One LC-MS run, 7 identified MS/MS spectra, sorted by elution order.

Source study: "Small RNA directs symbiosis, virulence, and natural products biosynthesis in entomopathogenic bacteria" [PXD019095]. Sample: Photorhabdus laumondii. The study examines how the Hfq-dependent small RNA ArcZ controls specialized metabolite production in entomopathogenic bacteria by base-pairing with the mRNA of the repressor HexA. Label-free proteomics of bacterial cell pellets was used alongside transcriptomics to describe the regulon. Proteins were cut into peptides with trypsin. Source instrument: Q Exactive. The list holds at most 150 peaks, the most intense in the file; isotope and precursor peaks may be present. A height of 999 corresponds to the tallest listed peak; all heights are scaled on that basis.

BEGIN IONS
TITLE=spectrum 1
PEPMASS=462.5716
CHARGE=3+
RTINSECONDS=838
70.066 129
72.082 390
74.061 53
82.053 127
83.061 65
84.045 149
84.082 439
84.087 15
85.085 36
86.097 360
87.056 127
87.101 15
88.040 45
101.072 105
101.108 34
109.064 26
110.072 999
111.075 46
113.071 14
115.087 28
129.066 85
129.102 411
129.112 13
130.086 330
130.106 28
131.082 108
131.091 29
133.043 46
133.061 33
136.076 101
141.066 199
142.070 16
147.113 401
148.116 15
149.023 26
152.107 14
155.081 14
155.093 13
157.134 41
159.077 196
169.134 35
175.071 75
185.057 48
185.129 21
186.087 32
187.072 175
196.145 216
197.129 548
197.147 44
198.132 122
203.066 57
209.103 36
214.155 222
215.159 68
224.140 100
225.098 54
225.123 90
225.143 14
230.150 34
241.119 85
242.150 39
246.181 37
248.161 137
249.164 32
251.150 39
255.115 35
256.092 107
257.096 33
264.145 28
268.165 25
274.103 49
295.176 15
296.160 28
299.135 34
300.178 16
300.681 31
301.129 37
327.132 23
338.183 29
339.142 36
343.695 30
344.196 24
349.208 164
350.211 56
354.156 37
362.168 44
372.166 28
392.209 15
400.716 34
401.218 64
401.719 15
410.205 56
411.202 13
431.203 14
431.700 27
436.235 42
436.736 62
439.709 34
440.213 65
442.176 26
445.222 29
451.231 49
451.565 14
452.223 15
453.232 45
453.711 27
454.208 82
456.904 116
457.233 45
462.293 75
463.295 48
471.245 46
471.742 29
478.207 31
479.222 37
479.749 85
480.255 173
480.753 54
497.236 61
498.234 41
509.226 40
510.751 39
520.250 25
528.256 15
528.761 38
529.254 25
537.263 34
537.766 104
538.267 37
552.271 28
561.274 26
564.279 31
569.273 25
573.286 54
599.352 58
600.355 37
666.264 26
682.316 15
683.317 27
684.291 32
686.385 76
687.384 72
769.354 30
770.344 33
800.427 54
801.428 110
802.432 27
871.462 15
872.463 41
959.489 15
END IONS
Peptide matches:
- QLADSANSHITTK [0.99]
Error: -1.2 ppm | Source protein: Probable cytosol aminopeptidase (pepA, Q7MZ27) | Organism: Photorhabdus laumondii
Matched peaks: 74.06 y1^2+, 84.05 imm. Q-NH3, 84.08 imm. K-NH3, 85.09 imm. K-NH3 13C, 86.10 imm. L/I, 87.06 imm. N, 87.10 imm. L/I 13C, 88.04 imm. D, 101.07 a1, 101.11 imm. K, 110.07 imm. H, 111.08 imm. H 13C, 129.10 y1-H2O, 130.09 y1-NH3, 130.11 y1-H2O 13C, 131.08 SA-CO internal, 131.09 y1-NH3 13C, 141.07 SA-H2O internal, 142.07 SA-H2O internal 13C, 147.11 y1, 148.12 y1 13C, 157.13 LA-CO internal, 159.08 SA internal, 175.07 DS-CO internal, 185.06 DS-H2O internal, 185.13 LA internal, 186.09 AN internal, 187.07 AD internal, 203.07 DS internal, 214.16 a2, 215.16 a2 13C, 224.14 b2-H2O, 225.10 SH internal, 225.12 b2-NH3, 225.14 b2-H2O 13C, 230.15 y2-H2O, 242.15 b2, 248.16 y2, 249.16 y2 13C, 251.15 HI internal, 256.09 ADS-H2O internal, 257.10 ADS-H2O internal 13C, 274.10 ADS internal, 295.18 b3-H2O, 296.16 b3-NH3, 300.18 y5^2+, 338.18 SHI internal, 339.14 NSH internal, 343.70 y6^2+, 344.20 y6^2+ 13C, 349.21 y3, 350.21 y3 13C, 400.72 y7^2+, 410.21 b4-H2O, 411.20 b4-H2O 13C, 436.24 y8^2+, 452.22 NSHI internal, 453.71 b9-H2O^2+, 479.75 y9^2+, 497.24 b5-H2O, 498.23 b5-H2O 13C, 528.26 y10-H2O^2+, 537.26 y10^2+, 599.35 y5, 600.36 y5 13C, 682.32 b7-H2O, 686.39 y6, 769.35 b8-H2O, 800.43 y7, 871.46 y8

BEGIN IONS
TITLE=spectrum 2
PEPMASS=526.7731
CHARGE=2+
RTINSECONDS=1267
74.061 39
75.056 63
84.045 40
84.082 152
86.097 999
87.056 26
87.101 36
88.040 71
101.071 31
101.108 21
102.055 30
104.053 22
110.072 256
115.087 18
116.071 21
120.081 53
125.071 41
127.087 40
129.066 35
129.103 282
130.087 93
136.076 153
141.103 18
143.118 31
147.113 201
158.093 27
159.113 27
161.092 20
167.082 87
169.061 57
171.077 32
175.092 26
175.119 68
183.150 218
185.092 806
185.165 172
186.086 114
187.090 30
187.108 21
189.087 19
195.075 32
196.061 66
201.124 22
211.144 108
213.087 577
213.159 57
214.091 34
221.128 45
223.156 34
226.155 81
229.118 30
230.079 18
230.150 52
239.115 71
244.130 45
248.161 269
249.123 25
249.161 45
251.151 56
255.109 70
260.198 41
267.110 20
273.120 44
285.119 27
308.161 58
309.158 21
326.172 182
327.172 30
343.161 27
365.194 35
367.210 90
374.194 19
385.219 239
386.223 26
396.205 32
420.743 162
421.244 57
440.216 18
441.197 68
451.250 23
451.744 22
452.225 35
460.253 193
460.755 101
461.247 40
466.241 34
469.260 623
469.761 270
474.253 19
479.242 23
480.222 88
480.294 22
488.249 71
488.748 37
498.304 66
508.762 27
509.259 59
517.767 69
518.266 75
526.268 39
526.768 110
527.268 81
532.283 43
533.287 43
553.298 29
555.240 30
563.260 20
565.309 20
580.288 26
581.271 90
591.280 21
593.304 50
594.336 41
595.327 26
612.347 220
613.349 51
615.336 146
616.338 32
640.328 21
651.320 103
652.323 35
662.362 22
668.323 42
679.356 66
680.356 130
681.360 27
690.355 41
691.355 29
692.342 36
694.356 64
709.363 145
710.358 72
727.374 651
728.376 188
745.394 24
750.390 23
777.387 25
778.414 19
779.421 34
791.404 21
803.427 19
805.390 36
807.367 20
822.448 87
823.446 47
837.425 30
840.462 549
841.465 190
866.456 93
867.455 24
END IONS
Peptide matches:
- DPLDNLHTK [0.99]
Error: +1.7 ppm | Source protein: Periplasmic oligopeptide-binding protein OppA (oppA, A0A6L9JM17) | Organism: Photorhabdus laumondii
Matched peaks: 74.06 imm. T, 84.08 imm. K-NH3, 86.10 imm. L/I, 87.06 imm. N, 87.10 imm. L/I 13C, 88.04 a1, 101.11 imm. K, 110.07 imm. H, 129.10 y1-H2O, 130.09 y1-NH3, 147.11 y1, 183.15 PL-CO internal, 185.09 a2, 195.08 b2-H2O, 201.12 LD-CO internal, 211.14 PL internal, 213.09 b2, 214.09 b2 13C, 223.16 LH-CO internal, 229.12 LD internal, 230.08 DN internal, 230.15 y2-H2O, 239.12 HT internal, 248.16 y2, 249.16 y2 13C, 251.15 LH internal, 308.16 b3-H2O, 326.17 b3, 327.17 b3 13C, 343.16 LDN internal, 365.19 NLH internal, 367.21 y3-H2O, 385.22 y3, 386.22 y3 13C, 440.22 PLDN internal, 441.20 b4, 460.25 y8-H2O^2+, 460.76 y8-H2O^2+ 13C, 466.24 NLHT internal, 469.26 y8^2+, 469.76 y8^2+ 13C, 480.22 DNLH internal, 480.29 y4-H2O, 498.30 y4, 517.77 prec-H2O^2+, 518.27 prec-H2O^2+ 13C, 526.77 prec^2+, 527.27 prec^2+ 13C, 553.30 PLDNL internal, 555.24 b5, 594.34 y5-H2O, 612.35 y5, 613.35 y5 13C, 640.33 a6, 668.32 b6, 690.36 PLDNLH internal, 691.36 PLDNLH internal 13C, 709.36 y6-H2O, 710.36 y6-H2O 13C, 727.37 y6, 728.38 y6 13C, 777.39 a7, 805.39 b7, 822.45 y7-H2O, 823.45 y7-H2O 13C, 840.46 y7, 841.47 y7 13C

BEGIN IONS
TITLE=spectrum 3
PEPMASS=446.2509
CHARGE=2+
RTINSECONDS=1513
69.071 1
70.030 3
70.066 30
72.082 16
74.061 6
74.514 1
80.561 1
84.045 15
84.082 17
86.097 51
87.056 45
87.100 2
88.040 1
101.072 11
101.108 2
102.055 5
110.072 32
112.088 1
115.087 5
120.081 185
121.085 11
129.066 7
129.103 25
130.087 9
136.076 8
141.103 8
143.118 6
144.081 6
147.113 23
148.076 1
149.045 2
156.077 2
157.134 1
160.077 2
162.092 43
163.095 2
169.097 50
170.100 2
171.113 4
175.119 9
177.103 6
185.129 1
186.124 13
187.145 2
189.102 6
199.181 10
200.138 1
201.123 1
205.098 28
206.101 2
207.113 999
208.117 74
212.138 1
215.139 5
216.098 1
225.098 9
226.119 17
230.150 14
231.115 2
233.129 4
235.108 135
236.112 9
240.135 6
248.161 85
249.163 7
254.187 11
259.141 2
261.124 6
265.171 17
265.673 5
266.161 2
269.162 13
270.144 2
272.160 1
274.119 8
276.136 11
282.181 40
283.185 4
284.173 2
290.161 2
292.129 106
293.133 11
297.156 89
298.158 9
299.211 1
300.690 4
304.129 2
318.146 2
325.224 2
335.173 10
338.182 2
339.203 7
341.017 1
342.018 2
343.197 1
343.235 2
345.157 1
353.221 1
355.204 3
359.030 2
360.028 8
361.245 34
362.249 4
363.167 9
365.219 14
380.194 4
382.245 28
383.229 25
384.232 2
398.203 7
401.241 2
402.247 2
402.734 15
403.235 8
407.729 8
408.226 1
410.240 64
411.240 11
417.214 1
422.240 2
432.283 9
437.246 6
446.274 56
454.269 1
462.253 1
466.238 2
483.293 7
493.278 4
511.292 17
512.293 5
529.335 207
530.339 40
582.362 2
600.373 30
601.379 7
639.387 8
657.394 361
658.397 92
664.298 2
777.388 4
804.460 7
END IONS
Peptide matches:
- SFGAPAITK [0.99]
Error: +1.2 ppm | Source protein: Chaperonin GroEL (groEL, Q7MAZ7) | Organism: Photorhabdus laumondii
Matched peaks: 70.07 imm. P, 74.06 imm. T, 84.08 imm. K-NH3, 86.10 imm. L/I, 87.10 imm. L/I 13C, 101.07 GA-CO internal, 101.11 imm. K, 120.08 imm. F, 121.09 imm. F 13C, 129.07 GA internal, 129.10 y1-H2O, 130.09 y1-NH3, 141.10 AP-CO internal, 147.11 y1, 157.13 AI-CO internal, 169.10 AP internal, 170.10 AP internal 13C, 177.10 FG-CO internal, 185.13 AI internal, 187.15 IT-CO internal, 205.10 FG internal, 206.10 FG internal 13C, 207.11 a2, 208.12 a2 13C, 215.14 IT internal, 226.12 GAP internal, 230.15 y2-H2O, 235.11 b2, 236.11 b2 13C, 240.14 APA internal, 248.16 y2, 249.16 y2 13C, 265.17 y5^2+, 265.67 y5^2+ 13C, 274.12 b3-H2O, 276.14 FGA internal, 282.18 PAI internal, 283.19 PAI internal 13C, 292.13 b3, 293.13 b3 13C, 297.16 GAPA internal, 298.16 GAPA internal 13C, 300.69 y6^2+, 335.17 a4, 343.24 y3-H2O, 345.16 b4-H2O, 353.22 APAI internal, 361.25 y3, 362.25 y3 13C, 363.17 b4, 383.23 PAIT internal, 384.23 PAIT internal 13C, 402.73 y8^2+, 403.24 y8^2+ 13C, 432.28 y4, 437.25 prec-H2O^2+, 529.34 y5, 530.34 y5 13C, 582.36 y6-H2O, 600.37 y6, 601.38 y6 13C, 639.39 y7-H2O, 657.39 y7, 658.40 y7 13C, 804.46 y8

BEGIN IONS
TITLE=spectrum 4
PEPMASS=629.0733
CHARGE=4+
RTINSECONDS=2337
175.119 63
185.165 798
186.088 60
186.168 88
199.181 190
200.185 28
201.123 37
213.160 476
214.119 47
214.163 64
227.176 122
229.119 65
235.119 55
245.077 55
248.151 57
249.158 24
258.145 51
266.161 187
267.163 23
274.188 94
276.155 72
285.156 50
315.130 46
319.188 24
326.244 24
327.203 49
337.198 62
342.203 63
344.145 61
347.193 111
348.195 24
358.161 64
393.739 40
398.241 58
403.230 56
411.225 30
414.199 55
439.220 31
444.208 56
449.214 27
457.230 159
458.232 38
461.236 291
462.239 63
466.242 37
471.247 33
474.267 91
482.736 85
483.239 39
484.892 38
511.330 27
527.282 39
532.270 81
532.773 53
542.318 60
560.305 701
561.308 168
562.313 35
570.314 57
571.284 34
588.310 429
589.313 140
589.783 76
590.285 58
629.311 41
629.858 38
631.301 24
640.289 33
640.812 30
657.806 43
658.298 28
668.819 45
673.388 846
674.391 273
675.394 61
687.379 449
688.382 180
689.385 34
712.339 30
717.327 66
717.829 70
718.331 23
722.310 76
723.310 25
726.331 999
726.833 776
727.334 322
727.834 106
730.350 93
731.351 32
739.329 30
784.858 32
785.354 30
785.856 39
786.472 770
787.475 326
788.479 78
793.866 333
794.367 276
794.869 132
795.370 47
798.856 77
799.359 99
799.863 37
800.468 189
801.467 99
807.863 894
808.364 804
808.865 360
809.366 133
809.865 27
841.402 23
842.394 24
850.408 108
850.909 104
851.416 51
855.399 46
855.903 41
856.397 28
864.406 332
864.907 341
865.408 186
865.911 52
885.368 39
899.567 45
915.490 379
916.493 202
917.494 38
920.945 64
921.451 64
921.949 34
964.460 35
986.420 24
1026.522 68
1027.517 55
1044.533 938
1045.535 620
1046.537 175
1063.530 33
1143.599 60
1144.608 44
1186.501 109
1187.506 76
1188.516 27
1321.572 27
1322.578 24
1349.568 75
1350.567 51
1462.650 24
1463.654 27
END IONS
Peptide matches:
- HKAEYTPHVDTGDYIIIVNAEK [0.99]
Error: +1.7 ppm | Source protein: Large ribosomal subunit protein uL13 (rplM, Q7N078) | Organism: Photorhabdus laumondii
Matched peaks: 185.17 IV-CO internal, 186.09 NA internal, 186.17 IV-CO internal 13C, 199.18 II-CO internal, 200.19 II-CO internal 13C, 213.16 IV internal, 214.12 VN internal, 214.16 IV internal 13C, 227.18 II internal, 235.12 PH internal, 248.15 b2-H2O, 249.16 b2-H2O 13C, 258.15 y2-H2O, 266.16 b2, 267.16 b2 13C, 276.16 y2, 285.16 VNA internal, 315.13 NAE internal, 319.19 b3-H2O, 326.24 IIV internal, 327.20 IVN internal, 337.20 b3, 347.19 y3, 348.20 y3 13C, 393.74 y7^2+, 398.24 IVNA internal, 414.20 VNAE internal, 444.21 y4-NH3, 449.21 b4-NH3, 461.24 y4, 462.24 y4 13C, 466.24 b4, 482.74 b8^2+, 483.24 b8^2+ 13C, 532.27 b9^2+, 532.77 b9^2+ 13C, 560.31 y5, 561.31 y5 13C, 562.31 y5 13C2, 589.78 b10^2+, 590.29 b10^2+ 13C, 631.30 b11-H2O^2+, 668.82 b12^2+, 673.39 y6, 674.39 y6 13C, 675.39 y6 13C2, 712.34 b6-H2O, 717.33 b13-H2O^2+, 717.83 b13-H2O^2+ 13C, 718.33 b13-H2O^2+ 13C2, 726.33 b13^2+, 726.83 b13^2+ 13C, 727.33 b13^2+ 13C2, 727.83 b13^2+ 13C3, 730.35 b6, 731.35 b6 13C, 786.47 y7, 787.48 y7 13C, 788.48 y7 13C2, 798.86 b14-H2O^2+, 799.36 b14-H2O^2+ 13C, 799.86 b14-H2O^2+ 13C2, 807.86 b14^2+, 808.36 b14^2+ 13C, 808.87 b14^2+ 13C2, 809.37 b14^2+ 13C3, 855.40 b15-H2O^2+, 855.90 b15-H2O^2+ 13C, 856.40 b15-H2O^2+ 13C2, 864.41 b15^2+, 864.91 b15^2+ 13C, 865.41 b15^2+ 13C2, 865.91 b15^2+ 13C3, 920.95 b16^2+, 921.45 b16^2+ 13C, 921.95 b16^2+ 13C2, 964.46 b8, 1063.53 b9

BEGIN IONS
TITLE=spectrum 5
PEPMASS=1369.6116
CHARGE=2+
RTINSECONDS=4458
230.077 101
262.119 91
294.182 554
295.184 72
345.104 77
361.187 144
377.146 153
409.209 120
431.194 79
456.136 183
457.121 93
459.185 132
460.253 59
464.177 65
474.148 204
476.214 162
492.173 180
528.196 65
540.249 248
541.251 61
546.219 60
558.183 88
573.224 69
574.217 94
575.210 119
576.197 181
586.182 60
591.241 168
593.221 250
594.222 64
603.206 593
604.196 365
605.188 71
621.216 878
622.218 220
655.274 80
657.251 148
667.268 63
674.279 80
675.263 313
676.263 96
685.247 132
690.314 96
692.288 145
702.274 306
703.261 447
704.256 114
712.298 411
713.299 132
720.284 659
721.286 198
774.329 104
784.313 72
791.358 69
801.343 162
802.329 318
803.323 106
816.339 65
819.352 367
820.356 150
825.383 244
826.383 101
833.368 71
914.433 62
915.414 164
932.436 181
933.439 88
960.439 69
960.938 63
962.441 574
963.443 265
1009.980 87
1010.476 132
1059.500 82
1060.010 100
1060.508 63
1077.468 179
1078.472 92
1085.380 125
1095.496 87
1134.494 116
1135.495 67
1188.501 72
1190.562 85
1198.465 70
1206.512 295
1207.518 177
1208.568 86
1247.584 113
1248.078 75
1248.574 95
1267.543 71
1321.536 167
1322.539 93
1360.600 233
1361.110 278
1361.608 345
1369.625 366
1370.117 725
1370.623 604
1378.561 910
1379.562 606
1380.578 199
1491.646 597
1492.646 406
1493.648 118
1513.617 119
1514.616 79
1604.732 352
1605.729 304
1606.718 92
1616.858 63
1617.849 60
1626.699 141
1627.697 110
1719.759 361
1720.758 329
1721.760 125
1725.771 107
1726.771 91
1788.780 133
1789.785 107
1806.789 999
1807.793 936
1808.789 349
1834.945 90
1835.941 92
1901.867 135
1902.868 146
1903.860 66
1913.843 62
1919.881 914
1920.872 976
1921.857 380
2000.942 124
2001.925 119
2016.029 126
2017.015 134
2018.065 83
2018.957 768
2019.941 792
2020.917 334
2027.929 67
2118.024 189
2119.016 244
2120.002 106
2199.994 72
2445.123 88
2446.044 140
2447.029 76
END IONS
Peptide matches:
- EDDNFVVLSDILGDEDHLGDMDFK [0.99]
Error: +0.8 ppm | Source protein: Polyribonucleotide nucleotidyltransferase (pnp, Q7MYZ0) | Organism: Photorhabdus laumondii
Matched peaks: 230.08 DN internal, 262.12 NF internal, 294.18 y2, 295.18 y2 13C, 345.10 DDN internal, 361.19 NFV internal, 377.15 DNF internal, 409.21 y3, 456.14 b4-H2O, 457.12 b4-NH3, 460.25 NFVV internal, 474.15 b4, 476.21 DNFV internal, 492.17 DDNF internal, 540.25 y4, 541.25 y4 13C, 593.22 a5, 594.22 a5 13C, 603.21 b5-H2O, 604.20 b5-NH3, 621.22 b5, 622.22 b5 13C, 655.27 y5, 692.29 a6, 702.27 b6-H2O, 703.26 b6-NH3, 704.26 b6-NH3 13C, 712.30 y6, 713.30 y6 13C, 720.28 b6, 721.29 b6 13C, 791.36 a7, 801.34 b7-H2O, 802.33 b7-NH3, 803.32 b7-NH3 13C, 819.35 b7, 820.36 b7 13C, 825.38 y7, 826.38 y7 13C, 914.43 b8-H2O, 915.41 b8-NH3, 932.44 b8, 933.44 b8 13C, 960.44 y17^2+, 960.94 y17^2+ 13C, 962.44 y8, 963.44 y8 13C, 1009.98 y18^2+, 1010.48 y18^2+ 13C, 1059.50 y19^2+, 1060.01 y19^2+ 13C, 1060.51 y19^2+ 13C2, 1077.47 y9, 1078.47 y9 13C, 1134.49 b10, 1135.50 b10 13C, 1188.50 y10-H2O, 1206.51 y10, 1207.52 y10 13C, 1247.58 b11, 1248.57 b11 13C, 1321.54 y11, 1322.54 y11 13C, 1360.60 prec-H2O^2+, 1361.11 prec-H2O^2+ 13C, 1361.61 prec-H2O^2+ 13C2, 1369.63 prec^2+, 1370.12 prec^2+ 13C, 1370.62 prec^2+ 13C2, 1378.56 y12, 1379.56 y12 13C, 1380.58 y12 13C2, 1491.65 y13, 1492.65 y13 13C, 1493.65 y13 13C2, 1604.73 y14, 1605.73 y14 13C, 1606.72 y14 13C2, 1719.76 y15, 1720.76 y15 13C, 1721.76 y15 13C2, 1788.78 y16-H2O, 1789.79 y16-H2O 13C, 1806.79 y16, 1807.79 y16 13C, 1808.79 y16 13C2, 1901.87 y17-H2O, 1902.87 y17-H2O 13C, 1903.86 y17-H2O 13C2, 1913.84 b17, 1919.88 y17, 1920.87 y17 13C, 1921.86 y17 13C2, 2000.94 y18-H2O, 2001.93 y18-H2O 13C, 2018.96 y18, 2019.94 y18 13C, 2020.92 y18 13C2, 2118.02 y19, 2119.02 y19 13C, 2120.00 y19 13C2

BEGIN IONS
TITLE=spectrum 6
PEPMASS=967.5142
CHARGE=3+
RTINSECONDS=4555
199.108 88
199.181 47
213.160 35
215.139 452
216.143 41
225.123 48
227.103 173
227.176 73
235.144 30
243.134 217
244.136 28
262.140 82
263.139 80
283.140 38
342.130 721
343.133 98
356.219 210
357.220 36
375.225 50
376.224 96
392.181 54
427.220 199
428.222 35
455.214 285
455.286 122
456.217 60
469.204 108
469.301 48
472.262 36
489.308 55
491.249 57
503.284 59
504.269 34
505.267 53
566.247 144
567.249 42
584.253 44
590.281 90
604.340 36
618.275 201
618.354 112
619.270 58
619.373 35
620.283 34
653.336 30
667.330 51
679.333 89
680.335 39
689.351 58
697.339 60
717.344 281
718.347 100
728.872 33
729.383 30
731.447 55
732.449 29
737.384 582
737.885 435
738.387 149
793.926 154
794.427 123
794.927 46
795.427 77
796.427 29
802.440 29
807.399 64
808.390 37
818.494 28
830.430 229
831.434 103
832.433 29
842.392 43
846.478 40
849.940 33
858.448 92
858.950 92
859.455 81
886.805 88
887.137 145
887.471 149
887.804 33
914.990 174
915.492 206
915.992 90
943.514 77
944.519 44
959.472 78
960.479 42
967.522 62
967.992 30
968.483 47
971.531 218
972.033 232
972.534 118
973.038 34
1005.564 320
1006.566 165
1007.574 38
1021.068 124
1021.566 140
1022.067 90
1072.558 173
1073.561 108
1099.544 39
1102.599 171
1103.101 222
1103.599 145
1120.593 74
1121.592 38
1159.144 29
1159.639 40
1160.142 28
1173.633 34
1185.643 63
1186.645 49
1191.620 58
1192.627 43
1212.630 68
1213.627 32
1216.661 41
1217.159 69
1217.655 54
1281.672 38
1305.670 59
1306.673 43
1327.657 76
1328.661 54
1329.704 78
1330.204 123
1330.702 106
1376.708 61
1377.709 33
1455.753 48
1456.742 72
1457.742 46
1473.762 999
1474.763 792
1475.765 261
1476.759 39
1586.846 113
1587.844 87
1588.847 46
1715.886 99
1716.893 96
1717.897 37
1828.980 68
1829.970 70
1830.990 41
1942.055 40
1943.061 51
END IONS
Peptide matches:
- ELPEDIYVIIEIPANADPIKYEIDK [0.99]
Error: +3.5 ppm | Source protein: Inorganic pyrophosphatase (ppa, A0A6L9JM01) | Organism: Photorhabdus laumondii
Matched peaks: 199.11 PE-CO internal, 199.18 II-CO internal, 213.16 VI internal, 215.14 a2, 216.14 a2 13C, 225.12 b2-H2O, 227.10 PE internal, 227.18 II internal, 235.14 YV-CO internal, 243.13 b2, 244.14 b2 13C, 262.14 y2, 263.14 YV internal, 283.14 PAN internal, 342.13 PED internal, 343.13 PED internal 13C, 356.22 IIE internal, 357.22 y3-H2O, 375.23 y3, 376.22 IYV internal, 392.18 DIY internal, 455.21 LPED internal, 455.29 VIIE internal, 456.22 LPED internal 13C, 469.20 PANAD internal, 469.30 IIEI internal, 489.31 IYVI internal, 491.25 DIYV internal, 503.28 y8^2+, 504.27 y4, 566.25 b5-H2O, 567.25 b5-H2O 13C, 584.25 b5, 618.28 PEDIY internal, 619.27 PEDIY internal 13C, 620.28 PEDIY internal 13C2, 653.34 y11^2+, 667.33 y5, 679.33 b6-H2O, 680.34 b6-H2O 13C, 697.34 b6, 717.34 PEDIYV internal, 718.35 PEDIYV internal 13C, 728.87 y13-NH3^2+, 729.38 y13-NH3^2+ 13C, 737.38 y13^2+, 737.89 y13^2+ 13C, 738.39 y13^2+ 13C2, 793.93 y14^2+, 794.43 y14^2+ 13C, 794.93 y14^2+ 13C2, 795.43 y14^2+ 13C3, 842.39 b7-H2O, 849.94 y15-NH3^2+, 858.45 y15^2+, 858.95 y15^2+ 13C, 859.46 y15^2+ 13C2, 886.81 y23^3+, 887.14 y23^3+ 13C, 887.47 y23^3+ 13C2, 887.80 y23^3+ 13C3, 914.99 y16^2+, 915.49 y16^2+ 13C, 915.99 y16^2+ 13C2, 959.47 b8, 960.48 b8 13C, 967.52 prec^3+, 971.53 y17^2+, 972.03 y17^2+ 13C, 972.53 y17^2+ 13C2, 973.04 y17^2+ 13C3, 1005.56 y8, 1006.57 y8 13C, 1007.57 y8 13C2, 1021.07 y18^2+, 1021.57 y18^2+ 13C, 1022.07 y18^2+ 13C2, 1072.56 b9, 1073.56 b9 13C, 1102.60 y19^2+, 1103.10 y19^2+ 13C, 1103.60 y19^2+ 13C2, 1120.59 y9, 1121.59 y9 13C, 1159.14 y20^2+, 1159.64 y20^2+ 13C, 1160.14 y20^2+ 13C2, 1185.64 b10, 1186.65 b10 13C, 1191.62 y10, 1192.63 y10 13C, 1216.66 y21^2+, 1217.16 y21^2+ 13C, 1217.66 y21^2+ 13C2, 1305.67 y11, 1306.67 y11 13C, 1329.70 y23^2+, 1330.20 y23^2+ 13C, 1330.70 y23^2+ 13C2, 1376.71 y12, 1377.71 y12 13C, 1455.75 y13-H2O, 1456.74 y13-NH3, 1457.74 y13-NH3 13C, 1473.76 y13, 1474.76 y13 13C, 1475.77 y13 13C2, 1476.76 y13 13C3, 1586.85 y14, 1587.84 y14 13C, 1588.85 y14 13C2, 1715.89 y15, 1716.89 y15 13C, 1717.90 y15 13C2, 1828.98 y16, 1829.97 y16 13C, 1830.99 y16 13C2, 1942.06 y17, 1943.06 y17 13C

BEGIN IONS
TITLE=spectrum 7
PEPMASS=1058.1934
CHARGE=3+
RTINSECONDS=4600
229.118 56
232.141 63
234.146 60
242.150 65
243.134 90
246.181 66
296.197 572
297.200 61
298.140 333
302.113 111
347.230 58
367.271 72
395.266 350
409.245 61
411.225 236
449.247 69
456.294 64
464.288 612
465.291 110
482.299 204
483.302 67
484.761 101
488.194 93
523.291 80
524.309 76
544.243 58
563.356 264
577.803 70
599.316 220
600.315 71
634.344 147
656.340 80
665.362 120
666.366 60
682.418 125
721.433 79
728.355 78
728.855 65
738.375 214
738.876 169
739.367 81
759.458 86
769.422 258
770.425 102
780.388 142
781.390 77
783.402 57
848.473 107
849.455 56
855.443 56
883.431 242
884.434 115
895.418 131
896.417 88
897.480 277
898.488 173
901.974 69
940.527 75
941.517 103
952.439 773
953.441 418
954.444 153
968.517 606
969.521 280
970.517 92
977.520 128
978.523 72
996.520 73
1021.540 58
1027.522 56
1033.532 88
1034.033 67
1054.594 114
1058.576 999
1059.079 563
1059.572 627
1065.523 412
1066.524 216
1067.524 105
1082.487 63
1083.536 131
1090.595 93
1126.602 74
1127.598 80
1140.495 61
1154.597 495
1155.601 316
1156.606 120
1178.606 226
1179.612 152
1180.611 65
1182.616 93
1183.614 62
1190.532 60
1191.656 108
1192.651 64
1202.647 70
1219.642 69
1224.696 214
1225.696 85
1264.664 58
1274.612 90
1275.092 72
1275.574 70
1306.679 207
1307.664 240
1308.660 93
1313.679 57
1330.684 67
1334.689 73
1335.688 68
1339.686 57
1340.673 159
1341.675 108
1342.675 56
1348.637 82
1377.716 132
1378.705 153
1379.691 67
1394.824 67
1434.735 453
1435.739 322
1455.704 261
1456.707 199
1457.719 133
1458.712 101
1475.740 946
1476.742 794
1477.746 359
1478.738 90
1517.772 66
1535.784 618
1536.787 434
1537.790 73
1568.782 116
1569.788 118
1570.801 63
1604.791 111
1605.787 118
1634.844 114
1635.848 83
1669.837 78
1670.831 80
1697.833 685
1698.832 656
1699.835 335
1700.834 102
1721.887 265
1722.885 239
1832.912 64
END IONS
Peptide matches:
- RVEVDGIQAWWDLEPAELLGDDAANYVK [0.99]
Error: +2.2 ppm | Source protein: Isoleucine--tRNA ligase (ileS, Q7N8X2) | Organism: Photorhabdus laumondii
Matched peaks: 229.12 VE internal, 242.15 IQ internal, 243.13 LE internal, 246.18 y2, 298.14 EPA internal, 302.11 WD internal, 409.25 y3, 411.23 LEPA internal, 449.25 b8^2+, 484.76 b9^2+, 488.19 WWD internal, 523.29 y4, 524.31 PAELL internal, 544.24 WDLE internal, 577.80 b10^2+, 599.32 b5, 600.32 b5 13C, 656.34 b6, 665.36 y6, 666.37 y6 13C, 728.36 b12^2+, 728.86 b12^2+ 13C, 738.38 y14^2+, 738.88 y14^2+ 13C, 739.37 y14^2+ 13C2, 769.42 b7, 770.43 b7 13C, 780.39 y7, 781.39 y7 13C, 895.42 y8, 896.42 y8 13C, 897.48 b8, 898.49 b8 13C, 940.53 a9, 952.44 y9, 953.44 y9 13C, 954.44 y9 13C2, 968.52 b9, 969.52 b9 13C, 970.52 b9 13C2, 1065.52 y10, 1066.52 y10 13C, 1067.52 y10 13C2, 1126.60 a10, 1127.60 a10 13C, 1154.60 b10, 1155.60 b10 13C, 1156.61 b10 13C2, 1178.61 y11, 1179.61 y11 13C, 1180.61 y11 13C2, 1340.67 b11, 1341.68 b11 13C, 1342.68 b11 13C2, 1455.70 b12, 1456.71 b12 13C, 1457.72 b12 13C2, 1458.71 b12 13C3, 1475.74 y14, 1476.74 y14 13C, 1477.75 y14 13C2, 1478.74 y14 13C3, 1568.78 b13, 1569.79 b13 13C, 1570.80 b13 13C2, 1604.79 y15, 1605.79 y15 13C, 1669.84 a14, 1670.83 a14 13C, 1697.83 b14, 1698.83 b14 13C, 1699.84 b14 13C2, 1700.83 b14 13C3